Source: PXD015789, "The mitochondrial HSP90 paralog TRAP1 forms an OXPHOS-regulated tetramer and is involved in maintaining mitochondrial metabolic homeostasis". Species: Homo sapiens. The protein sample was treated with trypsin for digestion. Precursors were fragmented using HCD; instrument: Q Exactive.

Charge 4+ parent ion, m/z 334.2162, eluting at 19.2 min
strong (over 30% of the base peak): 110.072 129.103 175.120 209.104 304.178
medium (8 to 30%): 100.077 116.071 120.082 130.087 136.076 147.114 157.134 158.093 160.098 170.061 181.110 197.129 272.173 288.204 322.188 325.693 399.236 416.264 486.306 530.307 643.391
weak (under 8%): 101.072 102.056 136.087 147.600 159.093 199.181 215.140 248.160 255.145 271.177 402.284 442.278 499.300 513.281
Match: HALIKKLNQLR
ID confidence: 99%
Next best: none found
PTMs: none | Formula: C60H108N20O14 | Mass error: +0.2 ppm | Share of listed intensity explained: 54% | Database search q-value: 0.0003 | From protein: Heat shock protein 75 kDa, mitochondrial (TRAP1, Q12931) | Location: 648-658 | Species: Homo sapiens | Neutral mass: 1332.836 Da | Stretches of unproven order: H1-A2, I4-K6
Labelled peaks: {"y1+": 175.120, "y2+": 288.204, "y3+": 416.264, "y4+": 530.307, "y5+": 643.391, "b2+": 209.104, "b3+": 322.188, "y1-NH3+": 158.093, "y2-NH3+": 271.177, "y3-NH3+": 399.236, "y4-NH3+": 513.281, "b3-H2O+": 304.178, "a2+": 181.110, "Q immonium": 101.072, "H immonium": 110.072}